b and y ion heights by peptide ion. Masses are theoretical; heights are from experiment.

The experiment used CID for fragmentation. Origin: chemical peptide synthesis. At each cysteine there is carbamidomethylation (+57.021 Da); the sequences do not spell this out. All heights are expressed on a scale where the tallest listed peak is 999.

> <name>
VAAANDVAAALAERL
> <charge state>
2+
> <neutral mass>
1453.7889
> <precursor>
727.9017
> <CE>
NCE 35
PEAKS
ion 242.150: 40 [b3]
ion 288.203: 140 [y2]
ion 313.187: 60 [b4]
ion 372.224: 40 [y7^2]
ion 417.246: 240 [y3]
ion 427.230: 40 [b5]
ion 488.283: 999 [y4]
ion 542.257: 170 [b6]
ion 601.367: 589 [y5]
ion 607.330: 30 [y12^2]
ion 641.325: 230 [b7]
ion 642.849: 140 [y13^2]
ion 662.354: 989 [b14^2]
ion 672.404: 579 [y6]
ion 678.367: 50 [y14^2]
ion 712.362: 190 [b8]
ion 743.441: 629 [y7]
ion 783.400: 210 [b9]
ion 814.478: 959 [y8]
ion 854.437: 270 [b10]
ion 913.547: 300 [y9]
ion 967.521: 480 [b11]
ion 1028.573: 210 [y10]
ion 1038.558: 160 [b12]
ion 1142.616: 320 [y11]
ion 1167.600: 100 [b13]
ion 1213.654: 130 [y12]
ion 1284.691: 90 [y13]
$$$$

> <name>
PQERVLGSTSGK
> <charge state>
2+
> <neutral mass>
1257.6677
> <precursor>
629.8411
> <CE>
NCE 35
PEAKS
ion 204.134: 189 [y2]
ion 226.119: 135 [b2]
ion 268.637: 108 [y6^2]
ion 291.166: 405 [y3]
ion 355.161: 135 [b3]
ion 390.722: 54 [b7^2]
ion 392.214: 243 [y4]
ion 434.238: 54 [b8^2]
ion 452.764: 81 [y9^2]
ion 479.246: 216 [y5]
ion 484.762: 81 [b9^2]
ion 511.262: 270 [b4]
ion 517.285: 81 [y10^2]
ion 528.278: 81 [b10^2]
ion 536.267: 837 [y6]
ion 556.788: 135 [b11^2]
ion 581.315: 432 [y11^2]
ion 610.331: 324 [b5]
ion 649.352: 297 [y7]
ion 723.415: 999 [b6]
ion 748.420: 162 [y8]
ion 780.436: 459 [b7]
ion 867.468: 351 [b8]
ion 904.521: 297 [y9]
ion 968.516: 405 [b9]
ion 1033.564: 270 [y10]
ion 1055.548: 459 [b10]
ion 1112.569: 540 [b11]
ion 1161.622: 54 [y11]
$$$$

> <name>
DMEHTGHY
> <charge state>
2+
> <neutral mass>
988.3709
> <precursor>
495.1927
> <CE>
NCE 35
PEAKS
ion 182.081: 150 [y1]
ion 239.108: 10 [y4^2]
ion 247.075: 200 [b2]
ion 307.638: 110 [y5^2]
ion 319.140: 140 [y2]
ion 336.126: 709 [b6^2]
ion 372.159: 210 [y6^2]
ion 376.162: 230 [y3]
ion 404.656: 999 [b7^2]
ion 437.679: 639 [y7^2]
ion 477.209: 719 [y4]
ion 513.176: 160 [b4]
ion 614.268: 659 [y5]
ion 671.245: 300 [b6]
ion 743.311: 360 [y6]
ion 808.304: 260 [b7]
$$$$

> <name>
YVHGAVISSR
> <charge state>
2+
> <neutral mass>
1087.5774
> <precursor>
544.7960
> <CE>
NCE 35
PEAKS
ion 175.119: 30 [y1]
ion 263.139: 10 [b2]
ion 349.183: 30 [y3]
ion 400.198: 170 [b3]
ion 414.224: 999 [b8^2]
ion 457.219: 40 [b4]
ion 457.740: 20 [b9^2]
ion 462.267: 80 [y4]
ion 463.264: 70 [y9^2]
ion 528.257: 70 [b5]
ion 561.336: 150 [y5]
ion 627.325: 50 [b6]
ion 632.373: 130 [y6]
ion 689.394: 360 [y7]
ion 740.409: 30 [b7]
ion 826.453: 130 [y8]
ion 827.441: 50 [b8]
ion 914.473: 20 [b9]
$$$$

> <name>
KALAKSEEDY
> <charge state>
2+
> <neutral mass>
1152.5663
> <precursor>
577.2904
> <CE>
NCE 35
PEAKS
ion 182.081: 60 [y1]
ion 200.139: 30 [b2]
ion 297.108: 90 [y2]
ion 313.223: 60 [b3]
ion 364.719: 10 [b7^2]
ion 384.261: 140 [b4]
ion 385.664: 20 [y6^2]
ion 421.182: 20 [y7^2]
ion 426.151: 20 [y3]
ion 429.240: 60 [b8^2]
ion 477.724: 300 [y8^2]
ion 486.753: 999 [b9^2]
ion 512.355: 170 [b5]
ion 513.243: 50 [y9^2]
ion 555.193: 70 [y4]
ion 599.388: 20 [b6]
ion 642.225: 120 [y5]
ion 728.430: 90 [b7]
ion 770.320: 140 [y6]
ion 841.357: 250 [y7]
ion 857.473: 170 [b8]
ion 954.441: 460 [y8]
ion 972.500: 90 [b9]
ion 1025.479: 599 [y9]
$$$$

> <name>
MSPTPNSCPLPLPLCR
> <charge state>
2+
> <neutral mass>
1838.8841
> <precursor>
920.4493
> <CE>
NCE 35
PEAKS
ion 335.150: 10 [y2]
ion 417.180: 20 [b4]
ion 514.233: 60 [b5]
ion 545.286: 270 [y4]
ion 628.276: 20 [b6]
ion 658.370: 20 [y5]
ion 712.363: 220 [y12^2]
ion 715.308: 30 [b7]
ion 755.423: 240 [y6]
ion 762.887: 10 [y13^2]
ion 811.413: 999 [y14^2]
ion 854.929: 80 [y15^2]
ion 868.507: 10 [y7]
ion 875.339: 80 [b8]
ion 965.560: 200 [y8]
ion 1085.475: 90 [b10]
ion 1125.591: 50 [y9]
ion 1212.623: 30 [y10]
ion 1295.612: 140 [b12]
ion 1326.666: 30 [y11]
ion 1423.719: 140 [y12]
ion 1505.749: 10 [b14]
ion 1665.780: 20 [b15]
$$$$

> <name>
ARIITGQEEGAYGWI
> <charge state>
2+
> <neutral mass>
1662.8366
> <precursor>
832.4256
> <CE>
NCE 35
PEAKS
ion 318.181: 50 [y2]
ion 375.203: 30 [y3]
ion 454.314: 90 [b4]
ion 528.278: 10 [b10^2]
ion 538.266: 100 [y4]
ion 555.361: 70 [b5]
ion 563.796: 10 [b11^2]
ion 609.303: 20 [y5]
ion 612.383: 20 [b6]
ion 645.328: 80 [b12^2]
ion 666.325: 70 [y6]
ion 673.839: 60 [b13^2]
ion 740.441: 90 [b7]
ion 766.878: 999 [b14^2]
ion 795.367: 60 [y7]
ion 869.484: 90 [b8]
ion 924.410: 20 [y8]
ion 998.527: 110 [b9]
ion 1055.548: 20 [b10]
ion 1109.490: 50 [y10]
ion 1126.585: 300 [b11]
ion 1210.537: 90 [y11]
ion 1289.648: 250 [b12]
ion 1346.670: 150 [b13]
ion 1436.706: 30 [y13]
$$$$

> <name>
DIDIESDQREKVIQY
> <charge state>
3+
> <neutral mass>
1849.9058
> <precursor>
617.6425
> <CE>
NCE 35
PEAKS
ion 182.081: 20 [y1]
ion 229.118: 50 [b2]
ion 344.145: 40 [b3]
ion 457.229: 30 [b4]
ion 532.298: 30 [y8^2]
ion 536.749: 10 [b9^2]
ion 586.272: 20 [b5]
ion 589.812: 10 [y9^2]
ion 633.328: 50 [y10^2]
ion 697.849: 190 [y11^2]
ion 714.852: 30 [b12^2]
ion 754.391: 110 [y12^2]
ion 771.394: 80 [b13^2]
ion 779.430: 10 [y6]
ion 811.905: 999 [y13^2]
ion 835.423: 559 [b14^2]
$$$$

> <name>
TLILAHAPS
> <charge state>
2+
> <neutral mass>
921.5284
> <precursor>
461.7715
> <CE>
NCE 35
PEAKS
ion 203.103: 70 [y2]
ion 215.139: 699 [b2]
ion 274.140: 60 [y3]
ion 298.164: 20 [y6^2]
ion 328.223: 300 [b3]
ion 354.706: 200 [y7^2]
ion 409.250: 100 [b8^2]
ion 411.199: 180 [y4]
ion 441.307: 170 [b4]
ion 482.236: 220 [y5]
ion 512.344: 50 [b5]
ion 595.320: 529 [y6]
ion 649.403: 70 [b6]
ion 708.404: 999 [y7]
ion 720.440: 140 [b7]
$$$$

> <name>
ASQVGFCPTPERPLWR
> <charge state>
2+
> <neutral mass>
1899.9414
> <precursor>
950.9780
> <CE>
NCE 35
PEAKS
ion 287.135: 19 [b3]
ion 361.198: 92 [y2]
ion 386.203: 55 [b4]
ion 443.225: 55 [b5]
ion 474.282: 74 [y3]
ion 527.793: 37 [y8^2]
ion 571.335: 999 [y4]
ion 576.320: 259 [y9^2]
ion 590.293: 166 [b6]
ion 656.335: 185 [y10^2]
ion 665.814: 37 [b12^2]
ion 714.340: 37 [b13^2]
ion 727.436: 740 [y5]
ion 729.869: 111 [y11^2]
ion 750.324: 166 [b7]
ion 758.380: 259 [y12^2]
ion 770.882: 74 [b14^2]
ion 807.914: 333 [y13^2]
ion 847.377: 55 [b8]
ion 856.479: 111 [y6]
ion 863.922: 296 [b15^2]
ion 871.943: 222 [y14^2]
ion 915.459: 351 [y15^2]
ion 1054.579: 55 [y8]
ion 1151.632: 296 [y9]
ion 1174.520: 259 [b11]
ion 1311.663: 111 [y10]
ion 1330.621: 777 [b12]
ion 1427.674: 37 [b13]
ion 1458.731: 55 [y11]
ion 1515.753: 74 [y12]
ion 1540.758: 148 [b14]
ion 1726.837: 740 [b15]
ion 1742.880: 19 [y14]
$$$$

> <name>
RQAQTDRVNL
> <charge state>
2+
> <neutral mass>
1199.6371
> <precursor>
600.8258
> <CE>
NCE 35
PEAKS
ion 246.145: 30 [y2]
ion 285.167: 30 [b2]
ion 356.204: 60 [b3]
ion 428.723: 200 [b7^2]
ion 478.257: 70 [b8^2]
ion 484.263: 120 [b4]
ion 501.314: 699 [y4]
ion 535.279: 999 [b9^2]
ion 585.310: 70 [b5]
ion 616.341: 30 [y5]
ion 700.337: 749 [b6]
ion 717.389: 30 [y6]
ion 845.448: 40 [y7]
ion 916.485: 70 [y8]
ion 1044.543: 120 [y9]
$$$$

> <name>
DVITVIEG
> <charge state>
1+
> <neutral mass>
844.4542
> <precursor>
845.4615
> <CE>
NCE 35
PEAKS
ion 318.166: 20 [y3]
ion 417.234: 30 [y4]
ion 429.234: 40 [b4]
ion 518.282: 50 [y5]
ion 528.303: 490 [b5]
ion 631.366: 30 [y6]
ion 641.387: 929 [b6]
ion 730.435: 40 [y7]
ion 770.429: 999 [b7]
$$$$

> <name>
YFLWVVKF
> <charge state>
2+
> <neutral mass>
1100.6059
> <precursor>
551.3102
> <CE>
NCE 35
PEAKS
ion 166.086: 200 [y1]
ion 294.181: 310 [y2]
ion 311.139: 410 [b2]
ion 393.250: 120 [y3]
ion 396.244: 40 [y6^2]
ion 424.223: 180 [b3]
ion 468.771: 410 [b7^2]
ion 469.779: 140 [y7^2]
ion 492.318: 240 [y4]
ion 610.302: 170 [b4]
ion 678.397: 360 [y5]
ion 709.371: 250 [b5]
ion 791.481: 719 [y6]
ion 808.439: 999 [b6]
ion 936.534: 609 [b7]
ion 938.550: 30 [y7]
$$$$

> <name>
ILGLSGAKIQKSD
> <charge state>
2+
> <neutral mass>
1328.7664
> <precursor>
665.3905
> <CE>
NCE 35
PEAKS
ion 221.077: 10 [y2]
ion 227.175: 100 [b2]
ion 284.197: 220 [b3]
ion 349.172: 140 [y3]
ion 370.737: 60 [b8^2]
ion 395.227: 20 [y7^2]
ion 397.281: 60 [b4]
ion 423.738: 30 [y8^2]
ion 427.279: 50 [b9^2]
ion 467.254: 80 [y9^2]
ion 477.230: 140 [y4]
ion 484.313: 60 [b5]
ion 491.308: 20 [b10^2]
ion 523.796: 100 [y10^2]
ion 541.334: 60 [b6]
ion 552.306: 999 [y11^2]
ion 555.356: 150 [b11^2]
ion 590.314: 200 [y5]
ion 598.872: 480 [b12^2]
ion 608.848: 470 [y12^2]
ion 612.372: 210 [b7]
ion 718.409: 140 [y6]
ion 740.466: 100 [b8]
ion 789.446: 100 [y7]
ion 846.468: 340 [y8]
ion 853.551: 240 [b9]
ion 933.500: 609 [y9]
ion 981.609: 390 [b10]
ion 1046.584: 50 [y10]
ion 1103.605: 320 [y11]
ion 1109.704: 70 [b11]
ion 1216.690: 20 [y12]
$$$$